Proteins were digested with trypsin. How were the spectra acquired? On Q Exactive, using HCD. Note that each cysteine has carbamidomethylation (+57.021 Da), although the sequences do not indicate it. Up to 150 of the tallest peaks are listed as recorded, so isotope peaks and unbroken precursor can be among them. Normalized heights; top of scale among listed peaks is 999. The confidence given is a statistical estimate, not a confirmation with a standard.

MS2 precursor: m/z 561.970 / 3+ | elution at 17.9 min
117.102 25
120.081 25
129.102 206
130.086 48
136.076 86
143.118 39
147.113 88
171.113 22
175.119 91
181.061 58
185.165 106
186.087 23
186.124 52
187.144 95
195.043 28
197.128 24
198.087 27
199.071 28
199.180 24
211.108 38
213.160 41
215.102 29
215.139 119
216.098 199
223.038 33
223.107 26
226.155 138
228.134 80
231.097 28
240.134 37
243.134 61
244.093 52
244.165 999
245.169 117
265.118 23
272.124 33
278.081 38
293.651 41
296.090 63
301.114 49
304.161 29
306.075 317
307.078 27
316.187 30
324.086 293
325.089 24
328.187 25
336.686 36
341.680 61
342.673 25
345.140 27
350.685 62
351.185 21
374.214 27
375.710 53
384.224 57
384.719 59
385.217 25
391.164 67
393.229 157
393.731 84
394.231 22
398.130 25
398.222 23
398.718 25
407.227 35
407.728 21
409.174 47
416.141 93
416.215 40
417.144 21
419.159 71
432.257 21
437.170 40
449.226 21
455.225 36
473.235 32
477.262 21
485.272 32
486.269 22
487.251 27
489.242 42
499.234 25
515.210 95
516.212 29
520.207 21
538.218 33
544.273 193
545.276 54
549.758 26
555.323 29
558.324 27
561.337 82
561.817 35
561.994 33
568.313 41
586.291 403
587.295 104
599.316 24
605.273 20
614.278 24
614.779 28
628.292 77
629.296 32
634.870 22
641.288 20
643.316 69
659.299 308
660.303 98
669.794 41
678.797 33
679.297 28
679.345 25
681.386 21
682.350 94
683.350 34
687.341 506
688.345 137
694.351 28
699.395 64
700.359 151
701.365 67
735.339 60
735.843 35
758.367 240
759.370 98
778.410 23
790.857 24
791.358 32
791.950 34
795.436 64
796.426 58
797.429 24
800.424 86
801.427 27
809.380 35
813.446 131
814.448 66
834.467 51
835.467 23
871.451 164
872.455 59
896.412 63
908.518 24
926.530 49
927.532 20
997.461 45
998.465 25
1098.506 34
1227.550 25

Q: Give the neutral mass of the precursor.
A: 1682.888 Da = 3 × (m/z − 1.00728).

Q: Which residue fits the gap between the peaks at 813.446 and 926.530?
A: Between the peaks lies a gap of 113.084, matching leucine or isoleucine (L/I), for which the residue mass is 113.084.

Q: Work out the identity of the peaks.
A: 147.113 is y1 +K; 244.165 is y2 +P; 416.215 is y4 +GD; 487.251 is y5 +A; 544.273 is y6 +G; 659.299 is y7 +D; 758.367 is y8 +V; 871.451 is y9 +I; 228.134 is b2 +VQ; 485.272 is b4 +KE; 599.316 is b5 +N; 700.359 is b6 +T; 350.685 is b6++; 813.446 is b7 +I; 407.227 is b7++; 926.530 is b8 +I; 129.102 is y1-H2O; 130.086 is y1-NH3; 226.155 is y2-H2O; 641.288 is y7-H2O; 211.108 is b2-NH3; 682.350 is b6-H2O; 341.680 is b6-H2O++; 795.436 is b7-H2O; 796.426 is b7-NH3; 398.222 is b7-H2O++; 398.718 is b7-NH3++; 908.518 is b8-H2O; 186.087 is int. GAG; 244.093 is int. DGA; 272.124 is int. VDG; 301.114 is int. DGAG; 328.187 is int. IVD; 345.140 is int. ENT; 473.235 is int. KENT; 245.169 is y2 M+1; 351.185 is b6++ M+1; 407.728 is b7++ M+1; 545.276 is y6 M+1; 660.303 is y7 M+1; 683.350 is b6-H2O M+1; 701.365 is b6 M+1; 759.370 is y8 M+1; 797.429 is b7-NH3 M+1; 814.448 is b7 M+1; 872.455 is y9 M+1; 927.532 is b8 M+1

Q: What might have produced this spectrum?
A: {"VQKENTIIVDGAGDPK": "99%"}
Probably co-isolated: SQIEETTSDFDREK (3+, m/z 562.26): 216.098 is b2; 432.257 is y3; 694.351 is y5; 809.380 is y6; 896.412 is y7; 997.461 is y8; 1098.506 is y9; 1227.550 is y10